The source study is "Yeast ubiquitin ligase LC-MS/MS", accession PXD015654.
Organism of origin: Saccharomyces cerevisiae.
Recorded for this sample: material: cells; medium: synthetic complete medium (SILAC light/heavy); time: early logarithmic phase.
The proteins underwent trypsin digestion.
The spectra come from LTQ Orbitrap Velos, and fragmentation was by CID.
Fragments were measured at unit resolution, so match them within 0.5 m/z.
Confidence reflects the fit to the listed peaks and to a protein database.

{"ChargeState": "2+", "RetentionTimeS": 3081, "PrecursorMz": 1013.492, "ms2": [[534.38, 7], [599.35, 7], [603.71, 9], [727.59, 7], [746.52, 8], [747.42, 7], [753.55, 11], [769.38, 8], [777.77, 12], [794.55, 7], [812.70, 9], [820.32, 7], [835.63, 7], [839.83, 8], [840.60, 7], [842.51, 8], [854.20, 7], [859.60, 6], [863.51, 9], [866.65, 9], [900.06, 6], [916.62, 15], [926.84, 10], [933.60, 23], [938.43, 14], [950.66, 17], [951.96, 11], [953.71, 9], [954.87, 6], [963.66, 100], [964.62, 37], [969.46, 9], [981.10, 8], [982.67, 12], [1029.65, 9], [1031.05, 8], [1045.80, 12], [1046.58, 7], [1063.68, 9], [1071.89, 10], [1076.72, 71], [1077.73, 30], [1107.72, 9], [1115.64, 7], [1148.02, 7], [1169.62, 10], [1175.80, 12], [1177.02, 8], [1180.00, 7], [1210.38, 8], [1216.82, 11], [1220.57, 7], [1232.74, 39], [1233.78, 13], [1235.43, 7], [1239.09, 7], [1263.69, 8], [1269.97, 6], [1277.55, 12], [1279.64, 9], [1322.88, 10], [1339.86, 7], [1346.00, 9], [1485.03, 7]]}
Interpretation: YNENC[+57.0215]LGVLPGEVFTWK
Reliability: high, 90%
Modifications: carbamidomethylation on C5 | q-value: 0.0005 | Protein: Carbonic anhydrase (NCE103, P53615) | Residues: 62-78 | Neutral mass: 2024.969 Da
Assigned peaks: y8+ = 963.66 | y9+ = 1076.72 | y11+ = 1232.74 | y8+ isotope = 964.62 | y9+ isotope = 1077.73 | b8-NH3+ = 933.60 | b8+ = 950.66 | y11+ isotope = 1233.78 | y10+ = 1175.80 | y13++ = 753.55 | b9+ = 1063.68 | y7+ = 866.65 | y12+ = 1346.00 | b6+ = 794.55